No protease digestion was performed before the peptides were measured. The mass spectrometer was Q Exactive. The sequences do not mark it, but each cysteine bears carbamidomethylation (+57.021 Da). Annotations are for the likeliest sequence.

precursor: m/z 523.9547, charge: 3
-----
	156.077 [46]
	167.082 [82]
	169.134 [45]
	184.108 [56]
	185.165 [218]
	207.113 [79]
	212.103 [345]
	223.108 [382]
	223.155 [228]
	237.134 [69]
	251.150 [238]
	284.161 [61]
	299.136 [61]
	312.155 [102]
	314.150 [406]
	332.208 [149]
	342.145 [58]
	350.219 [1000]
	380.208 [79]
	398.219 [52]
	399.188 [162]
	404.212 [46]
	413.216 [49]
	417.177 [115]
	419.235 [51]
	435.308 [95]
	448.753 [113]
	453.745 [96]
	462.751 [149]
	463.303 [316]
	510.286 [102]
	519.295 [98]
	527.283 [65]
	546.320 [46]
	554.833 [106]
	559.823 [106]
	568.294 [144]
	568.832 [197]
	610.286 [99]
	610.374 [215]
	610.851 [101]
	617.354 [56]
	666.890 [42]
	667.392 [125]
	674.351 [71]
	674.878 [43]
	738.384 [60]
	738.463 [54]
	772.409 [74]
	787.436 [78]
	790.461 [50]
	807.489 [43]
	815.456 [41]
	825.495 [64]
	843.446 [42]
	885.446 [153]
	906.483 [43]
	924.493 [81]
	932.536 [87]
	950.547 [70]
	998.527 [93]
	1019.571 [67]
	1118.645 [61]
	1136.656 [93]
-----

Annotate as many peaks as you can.
350.219,b3
223.108,y2
463.303,b4
185.165,a2
610.374,b5
568.832,b10++
399.188,internal PDVS
332.208,b3-H2O
417.177,y4-NH3
559.823,b10-H2O++
312.155,internal PDV
610.286,internal PDVSPN
435.308,a4
1136.656,b10
932.536,b8-H2O
950.547,b8
1118.645,b10-H2O
299.136,internal SPN
284.161,internal VSP
617.354,b11++
738.463,b6
398.219,internal HIF

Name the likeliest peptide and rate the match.
LVHIFKPDVSPNFG
Reliability: almost certain

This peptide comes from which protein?
Lysosome membrane protein 2 (Scarb2, O35114, Mus musculus), residues 187 to 200.

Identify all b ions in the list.
b3, b4, b5, b6, b8, b10 and b11.